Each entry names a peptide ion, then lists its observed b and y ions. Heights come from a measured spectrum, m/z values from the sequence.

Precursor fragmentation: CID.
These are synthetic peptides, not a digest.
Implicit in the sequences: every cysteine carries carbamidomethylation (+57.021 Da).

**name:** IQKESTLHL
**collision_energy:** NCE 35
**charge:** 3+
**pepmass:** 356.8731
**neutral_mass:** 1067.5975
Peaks
[132.102, 63] (y1)
[135.084, 1] (y2²⁺)
[191.626, 2] (y3²⁺)
[242.150, 142] (b2)
[250.147, 52] (b4²⁺)
[269.161, 43] (y2)
[285.666, 15] (y5²⁺)
[293.663, 39] (b5²⁺)
[370.245, 9] (b3)
[382.245, 75] (y3)
[400.729, 4] (b7²⁺)
[414.235, 550] (y7²⁺)
[469.259, 787] (b8²⁺)
[478.264, 1000] (y8²⁺)
[483.293, 70] (y4)
[499.287, 19] (b4)
[570.325, 56] (y5)
[586.320, 5] (b5)
[687.367, 5] (b6)
[699.367, 34] (y6)
[800.451, 6] (b7)

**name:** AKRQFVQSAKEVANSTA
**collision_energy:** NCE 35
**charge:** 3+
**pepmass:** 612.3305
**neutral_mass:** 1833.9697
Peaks
[191.103, 44] (y2)
[200.139, 9] (b2)
[278.135, 23] (y3)
[316.187, 16] (b5²⁺)
[356.240, 54] (b3)
[365.722, 68] (b6²⁺)
[392.178, 22] (y4)
[410.214, 20] (y8²⁺)
[429.751, 74] (b7²⁺)
[463.215, 24] (y5)
[473.267, 93] (b8²⁺)
[484.299, 41] (b4)
[489.249, 25] (y10²⁺)
[508.785, 159] (b9²⁺)
[553.278, 94] (y11²⁺)
[562.283, 102] (y6)
[602.812, 532] (y12²⁺)
[631.367, 22] (b5)
[637.354, 97] (b11²⁺)
[676.346, 10] (y13²⁺)
[686.888, 296] (b12²⁺)
[691.326, 22] (y7)
[722.407, 214] (b13²⁺)
[730.436, 51] (b6)
[740.376, 26] (y14²⁺)
[779.428, 705] (b14²⁺)
[818.426, 34] (y15²⁺)
[819.421, 42] (y8)
[822.944, 1000] (b15²⁺)
[858.494, 21] (b7)
[873.468, 154] (b16²⁺)
[882.474, 30] (y16²⁺)
[890.458, 30] (y9)
[945.526, 5] (b8)
[977.490, 34] (y10)
[1016.564, 20] (b9)
[1105.548, 8] (y11)
[1204.617, 2] (y12)

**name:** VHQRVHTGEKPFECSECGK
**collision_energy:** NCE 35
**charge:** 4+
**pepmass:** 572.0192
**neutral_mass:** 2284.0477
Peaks
[174.436, 3] (b4³⁺)
[182.586, 1] (y3²⁺)
[183.100, 6] (b3²⁺)
[204.134, 16] (y2)
[207.459, 4] (b5³⁺)
[237.135, 115] (b2)
[247.107, 6] (y4²⁺)
[253.145, 2] (b6³⁺)
[261.151, 12] (b4²⁺)
[286.828, 9] (b7³⁺)
[290.623, 2] (y5²⁺)
[305.835, 3] (b8³⁺)
[310.685, 12] (b5²⁺)
[364.165, 59] (y3)
[365.193, 79] (b3)
[370.639, 17] (y6²⁺)
[379.214, 92] (b6²⁺)
[391.548, 14] (b10³⁺)
[414.514, 54] (y10³⁺)
[429.738, 41] (b7²⁺)
[435.160, 16] (y7²⁺)
[458.249, 76] (b8²⁺)
[476.536, 26] (y12³⁺)
[493.208, 75] (y4)
[508.694, 51] (y8²⁺)
[510.218, 67] (y13³⁺)
[521.294, 56] (b4)
[522.770, 66] (b9²⁺)
[555.905, 48] (y14³⁺)
[557.221, 245] (y9²⁺)
[569.279, 2] (b14³⁺)
[580.240, 42] (y5)
[586.818, 32] (b10²⁺)
[588.927, 15] (y15³⁺)
[598.290, 28] (b15³⁺)
[620.363, 35] (b5)
[621.268, 43] (y10²⁺)
[635.344, 89] (b11²⁺)
[641.304, 104] (b16³⁺)
[683.647, 1000] (y17³⁺)
[685.789, 46] (y11²⁺)
[694.648, 59] (b17³⁺)
[713.655, 135] (b18³⁺)
[714.300, 147] (y12²⁺)
[729.334, 84] (y18³⁺)
[740.270, 104] (y6)
[757.422, 26] (b6)
[764.824, 211] (y13²⁺)
[773.400, 64] (b13²⁺)
[833.353, 27] (y14²⁺)
[853.415, 5] (b14²⁺)
[858.469, 11] (b7)
[869.313, 57] (y7)
[882.888, 14] (y15²⁺)
[915.491, 73] (b8)
[1016.381, 11] (y8)
[1024.968, 2] (y17²⁺)
[1041.468, 2] (b17²⁺)
[1044.533, 1] (b9)
[1113.434, 54] (y9)
[1172.628, 1] (b10)
[1241.529, 3] (y10)

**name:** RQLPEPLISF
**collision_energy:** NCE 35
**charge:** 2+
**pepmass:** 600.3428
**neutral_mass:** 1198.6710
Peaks
[253.118, 542] (y2)
[285.167, 11] (b2)
[312.677, 1] (b5²⁺)
[361.203, 23] (b6²⁺)
[366.202, 78] (y3)
[398.251, 115] (b3)
[417.745, 55] (b7²⁺)
[474.287, 531] (b8²⁺)
[479.286, 11] (y4)
[495.304, 29] (b4)
[517.803, 808] (b9²⁺)
[576.339, 292] (y5)
[624.346, 321] (b5)
[705.382, 6] (y6)
[721.399, 8] (b6)
[802.435, 99] (y7)
[834.483, 260] (b7)
[915.519, 7] (y8)
[947.567, 1000] (b8)
[1034.599, 79] (b9)
[1043.577, 1] (y9)

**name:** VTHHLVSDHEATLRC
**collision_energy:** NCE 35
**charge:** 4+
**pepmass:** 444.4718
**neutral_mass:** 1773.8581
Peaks
[159.085, 1] (b4³⁺)
[168.078, 1] (y2²⁺)
[179.048, 19] (y1)
[201.123, 50] (b2)
[224.620, 4] (y3²⁺)
[238.124, 8] (b4²⁺)
[275.144, 30] (y4²⁺)
[294.666, 57] (b5²⁺)
[296.145, 1] (y7³⁺)
[297.156, 1] (b8³⁺)
[310.663, 4] (y5²⁺)
[335.150, 61] (y2)
[338.182, 11] (b3)
[342.842, 56] (b9³⁺)
[344.200, 86] (b6²⁺)
[375.184, 6] (y6²⁺)
[385.856, 309] (b10³⁺)
[396.521, 6] (y10³⁺)
[409.535, 220] (b11³⁺)
[445.230, 1] (b8²⁺)
[448.234, 30] (y3)
[475.241, 49] (b4)
[479.902, 98] (y12³⁺)
[501.227, 13] (y8²⁺)
[513.759, 140] (b9²⁺)
[532.946, 36] (b14³⁺)
[544.743, 317] (y9²⁺)
[549.281, 165] (y4)
[559.271, 1000] (y14³⁺)
[578.281, 27] (b10²⁺)
[588.325, 31] (b5)
[594.277, 106] (y10²⁺)
[613.799, 10] (b11²⁺)
[620.318, 178] (y5)
[650.819, 52] (y11²⁺)
[664.323, 6] (b12²⁺)
[687.394, 6] (b6)
[719.349, 155] (y12²⁺)
[749.361, 46] (y6)
[774.426, 1] (b7)
[886.420, 3] (y7)
[889.453, 17] (b8)
[1001.447, 1] (y8)
[1026.512, 1] (b9)
[1088.479, 2] (y9)
[1187.547, 2] (y10)

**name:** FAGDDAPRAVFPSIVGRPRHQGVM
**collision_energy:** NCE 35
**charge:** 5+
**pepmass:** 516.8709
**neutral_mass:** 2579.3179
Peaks
[150.058, 21] (y1)
[219.113, 533] (b2)
[243.127, 4] (y6³⁺)
[249.127, 16] (y2)
[275.478, 3] (y7³⁺)
[276.134, 25] (b3)
[286.136, 9] (y5²⁺)
[306.148, 6] (y3)
[327.512, 4] (y8³⁺)
[346.519, 3] (y9³⁺)
[364.187, 11] (y6²⁺)
[412.713, 14] (y7²⁺)
[415.693, 48] (b8²⁺)
[434.207, 34] (y4)
[446.247, 23] (y12³⁺)
[451.212, 162] (b9²⁺)
[490.764, 17] (y8²⁺)
[500.746, 250] (b10²⁺)
[506.188, 89] (b5)
[527.621, 6] (y14³⁺)
[560.644, 86] (y15³⁺)
[568.809, 1000] (y10²⁺)
[571.266, 63] (y5)
[577.225, 106] (b6)
[584.323, 284] (y16³⁺)
[586.309, 22] (b17³⁺)
[622.807, 51] (b12²⁺)
[625.351, 560] (y11²⁺)
[666.323, 195] (b13²⁺)
[668.707, 690] (y18³⁺)
[668.867, 690] (y12²⁺)
[670.694, 36] (b19³⁺)
[674.278, 416] (b7)
[692.386, 186] (y19³⁺)
[716.380, 18] (b20³⁺)
[717.393, 666] (y13²⁺)
[722.865, 46] (b14²⁺)
[727.367, 25] (y6)
[759.066, 12] (b21³⁺)
[769.071, 123] (y21³⁺)
[772.399, 16] (b15²⁺)
[788.078, 73] (y22³⁺)
[790.928, 192] (y14²⁺)
[800.910, 3] (b16²⁺)
[811.096, 3] (b23³⁺)
[824.420, 20] (y7)
[830.379, 8] (b8)
[840.462, 5] (y15²⁺)
[875.980, 4] (y16²⁺)
[901.416, 16] (b9)
[1000.485, 112] (b10)
[1002.557, 21] (y18²⁺)
[1095.589, 7] (y20²⁺)
[1147.553, 24] (b11)
[1166.607, 1] (b22²⁺)
[1216.141, 2] (b23²⁺)
[1244.606, 1] (b12)

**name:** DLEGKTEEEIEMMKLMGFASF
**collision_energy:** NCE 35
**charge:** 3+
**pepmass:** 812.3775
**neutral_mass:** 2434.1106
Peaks
[229.118, 1] (b2)
[253.118, 30] (y2)
[272.142, 1] (b5²⁺)
[324.155, 29] (y3)
[358.161, 9] (b3)
[387.187, 1] (b7²⁺)
[415.182, 2] (b4)
[471.224, 37] (y4)
[516.230, 7] (b9²⁺)
[516.256, 7] (y9²⁺)
[528.245, 156] (y5)
[543.277, 6] (b5)
[572.772, 7] (b10²⁺)
[581.776, 6] (y10²⁺)
[637.293, 30] (b11²⁺)
[644.325, 5] (b6)
[646.298, 10] (y11²⁺)
[659.286, 41] (y6)
[702.814, 42] (b12²⁺)
[702.840, 42] (y12²⁺)
[767.361, 16] (y13²⁺)
[768.334, 64] (b13²⁺)
[772.370, 28] (y7)
[773.368, 33] (b7)
[831.882, 8] (y14²⁺)
[832.381, 30] (b14²⁺)
[888.923, 105] (b15²⁺)
[900.465, 27] (y8)
[902.410, 14] (b8)
[946.928, 4] (y16²⁺)
[954.444, 1000] (b16²⁺)
[982.954, 139] (b17²⁺)
[1010.975, 30] (y17²⁺)
[1031.453, 40] (b9)
[1031.505, 40] (y9)
[1056.489, 417] (b18²⁺)
[1092.007, 276] (b19²⁺)
[1135.523, 127] (b20²⁺)
[1144.537, 13] (b10)
[1160.549, 3] (y20²⁺)
[1162.546, 9] (y10)
[1273.579, 53] (b11)
[1291.588, 4] (y11)
[1404.620, 4] (b12)
[1404.672, 4] (y12)
[1533.715, 1] (y13)
[1535.660, 15] (b13)
[1663.755, 1] (b14)
[1776.839, 1] (b15)

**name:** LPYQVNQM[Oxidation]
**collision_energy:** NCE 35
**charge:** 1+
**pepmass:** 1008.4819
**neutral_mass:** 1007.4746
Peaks
[294.112, 19] (y2)
[374.207, 74] (b3)
[408.155, 137] (y3)
[502.266, 367] (b4)
[507.223, 137] (y4)
[601.334, 879] (b5)
[635.282, 197] (y5)
[715.377, 680] (b6)
[798.345, 289] (y6)
[843.436, 1000] (b7)
[895.398, 263] (y7)

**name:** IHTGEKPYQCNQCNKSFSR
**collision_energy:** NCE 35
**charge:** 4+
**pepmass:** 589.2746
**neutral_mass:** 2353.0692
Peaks
[175.119, 13] (y1)
[205.113, 27] (y3²⁺)
[251.150, 1000] (b2)
[255.141, 2] (b7³⁺)
[262.151, 17] (y2)
[309.496, 1] (b8³⁺)
[312.677, 15] (y5²⁺)
[342.831, 2] (y8³⁺)
[352.182, 81] (b9³⁺)
[352.198, 81] (b3)
[369.698, 11] (y6²⁺)
[380.845, 7] (y9³⁺)
[382.208, 7] (b7²⁺)
[405.526, 6] (b10³⁺)
[409.219, 122] (y3)
[434.189, 11] (y10³⁺)
[449.714, 35] (y7²⁺)
[463.740, 7] (b8²⁺)
[476.875, 23] (y11³⁺)
[486.226, 27] (b12³⁺)
[496.251, 486] (y4)
[531.230, 25] (y12³⁺)
[538.262, 22] (b5)
[563.580, 653] (y13³⁺)
[577.584, 150] (b14³⁺)
[606.279, 341] (y14³⁺)
[607.785, 84] (b10²⁺)
[620.282, 10] (b15³⁺)
[624.346, 72] (y5)
[649.293, 91] (y15³⁺)
[650.780, 230] (y10²⁺)
[664.806, 36] (b11²⁺)
[666.357, 41] (b6)
[698.316, 15] (b17³⁺)
[714.809, 195] (y11²⁺)
[727.326, 8] (b18³⁺)
[728.836, 54] (b12²⁺)
[738.389, 81] (y6)
[747.669, 164] (y18³⁺)
[763.410, 15] (b7)
[796.341, 121] (y12²⁺)
[808.851, 64] (b13²⁺)
[844.867, 755] (y13²⁺)
[865.872, 53] (b14²⁺)
[898.420, 50] (y7)
[908.914, 93] (y14²⁺)
[926.473, 1] (b8)
[929.920, 8] (b15²⁺)
[1026.479, 8] (y8)
[1052.470, 1] (y17²⁺)
[1054.532, 3] (b9)
[1140.521, 4] (y9)
[1214.562, 2] (b10)
[1300.552, 3] (y10)
[1328.605, 1] (b11)
[1456.664, 4] (b12)

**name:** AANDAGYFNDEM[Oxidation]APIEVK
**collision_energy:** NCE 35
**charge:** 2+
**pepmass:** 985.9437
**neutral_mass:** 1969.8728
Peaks
[372.151, 55] (b4)
[375.224, 104] (y3)
[443.188, 63] (b5)
[488.308, 24] (y4)
[500.210, 41] (b6)
[524.255, 2] (y9²⁺)
[581.276, 9] (y10²⁺)
[585.361, 920] (y5)
[654.811, 7] (y11²⁺)
[656.398, 325] (y6)
[663.273, 127] (b7)
[800.372, 121] (y14²⁺)
[803.433, 141] (y7)
[810.342, 130] (b8)
[857.885, 67] (y15²⁺)
[914.907, 99] (y16²⁺)
[924.385, 90] (b9)
[932.476, 195] (y8)
[950.425, 12] (y17²⁺)
[1039.412, 103] (b10)
[1047.503, 268] (y9)
[1161.546, 660] (y10)
[1168.454, 39] (b11)
[1308.614, 1000] (y11)
[1315.490, 137] (b12)
[1386.527, 398] (b13)
[1471.677, 201] (y12)
[1483.579, 9] (b14)
[1528.699, 473] (y13)
[1596.663, 158] (b15)
[1599.736, 123] (y14)
[1714.763, 18] (y15)
[1725.706, 122] (b16)
[1824.775, 118] (b17)
[1828.806, 1] (y16)